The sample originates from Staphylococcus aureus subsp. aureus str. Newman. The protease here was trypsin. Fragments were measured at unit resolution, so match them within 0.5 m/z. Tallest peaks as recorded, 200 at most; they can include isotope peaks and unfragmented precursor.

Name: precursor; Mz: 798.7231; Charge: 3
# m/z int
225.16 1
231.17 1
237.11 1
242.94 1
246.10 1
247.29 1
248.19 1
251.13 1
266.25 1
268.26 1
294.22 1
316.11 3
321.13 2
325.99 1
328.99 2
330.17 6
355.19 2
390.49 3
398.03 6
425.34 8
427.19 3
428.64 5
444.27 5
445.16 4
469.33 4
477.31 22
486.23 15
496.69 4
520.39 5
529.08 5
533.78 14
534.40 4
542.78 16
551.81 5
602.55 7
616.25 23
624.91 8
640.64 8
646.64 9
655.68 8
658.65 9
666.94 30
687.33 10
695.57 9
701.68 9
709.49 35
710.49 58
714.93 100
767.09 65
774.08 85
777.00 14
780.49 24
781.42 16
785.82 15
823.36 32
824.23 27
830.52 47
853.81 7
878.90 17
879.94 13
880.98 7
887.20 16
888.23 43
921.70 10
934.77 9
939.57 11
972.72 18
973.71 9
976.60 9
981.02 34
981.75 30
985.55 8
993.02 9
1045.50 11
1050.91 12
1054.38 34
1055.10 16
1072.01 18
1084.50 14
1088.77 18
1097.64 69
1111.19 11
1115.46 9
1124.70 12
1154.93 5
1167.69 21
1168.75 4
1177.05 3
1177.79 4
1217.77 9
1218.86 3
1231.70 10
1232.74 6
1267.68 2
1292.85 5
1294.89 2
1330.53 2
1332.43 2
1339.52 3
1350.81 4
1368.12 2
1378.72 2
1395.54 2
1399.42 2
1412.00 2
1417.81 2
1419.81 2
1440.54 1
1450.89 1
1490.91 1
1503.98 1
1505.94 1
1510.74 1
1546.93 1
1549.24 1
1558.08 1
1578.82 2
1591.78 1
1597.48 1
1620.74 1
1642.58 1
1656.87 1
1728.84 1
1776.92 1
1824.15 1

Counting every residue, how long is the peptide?
20 residues in total.

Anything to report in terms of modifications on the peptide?
No, none to report.

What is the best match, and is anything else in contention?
{"SISYNEIEKIDYDGQTIMFK": "very high"}

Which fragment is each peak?
425.34 [y3], 767.09 [y6], 939.57 [y8], 551.81 [y9²⁺], 1217.77 [y10], 1330.53 [y11], 972.72 [y16²⁺], 1054.38 [y17²⁺], 1097.64 [y18²⁺], 1177.79 [b10], 1292.85 [b11], 646.64 [b11²⁺], 785.82 [b13²⁺], 878.90 [b15²⁺], 985.55 [b17²⁺], 1050.91 [b18²⁺], 1124.70 [b19²⁺], 520.39 [y4-H2O], 1084.50 [y9-H2O], 1088.77 [y18-H2O²⁺], 777.00 [b13-H2O²⁺], 976.60 [b17-H2O²⁺], 1115.46 [b19-H2O²⁺], 1045.50 [y17-NH3²⁺ or y17-H2O²⁺], 1218.86 [y10 M+1]

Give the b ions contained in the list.
b10, b11, b13, b15, b17, b18 and b19.

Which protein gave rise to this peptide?
YokE-like PH domain-containing protein (NWMN_2196, A0A0H3KIA8), residues 60 to 79.

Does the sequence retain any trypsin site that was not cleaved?
1 altogether: after K9.